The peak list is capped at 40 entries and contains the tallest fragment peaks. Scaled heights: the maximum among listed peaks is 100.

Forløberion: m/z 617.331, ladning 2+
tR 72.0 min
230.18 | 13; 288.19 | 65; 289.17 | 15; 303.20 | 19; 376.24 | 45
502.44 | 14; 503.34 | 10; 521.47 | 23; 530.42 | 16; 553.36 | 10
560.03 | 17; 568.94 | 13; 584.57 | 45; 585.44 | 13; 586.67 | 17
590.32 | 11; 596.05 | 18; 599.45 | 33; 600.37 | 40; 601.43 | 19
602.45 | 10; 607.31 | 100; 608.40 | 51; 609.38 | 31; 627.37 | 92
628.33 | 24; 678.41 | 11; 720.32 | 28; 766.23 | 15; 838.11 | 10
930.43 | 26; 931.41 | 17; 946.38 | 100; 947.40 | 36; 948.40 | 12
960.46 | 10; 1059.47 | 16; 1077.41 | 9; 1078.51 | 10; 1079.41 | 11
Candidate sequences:
* (+229.16)-MMDIPEIR, high, 90%
Modifications: a TMT 6/10/11-plex tag on the N-terminus | Formula: C50[13C]4H93N12[15N]O15S2 | Share of listed intensity explained: 43% | Bonds covered: 4 of 7 | Stretches of unproven order: M1-D3, P5-E6
Marked peaks: 288.19 (y2+); 607.31 (b3+); 627.37 (y5+); 628.33 (y5+ 13C); 720.32 (b4+); 946.38 (b6+); 947.40 (b6+ 13C); 1059.47 (b7+)

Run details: The study covers Homo sapiens and Bos taurus. Conditions of this sample: strain: HEK293T; material: cells. Digestion was done with trypsin. The instrument in this experiment was Orbitrap Fusion Lumos; ions were fragmented by CID. Fragment tolerance: 0.5 m/z.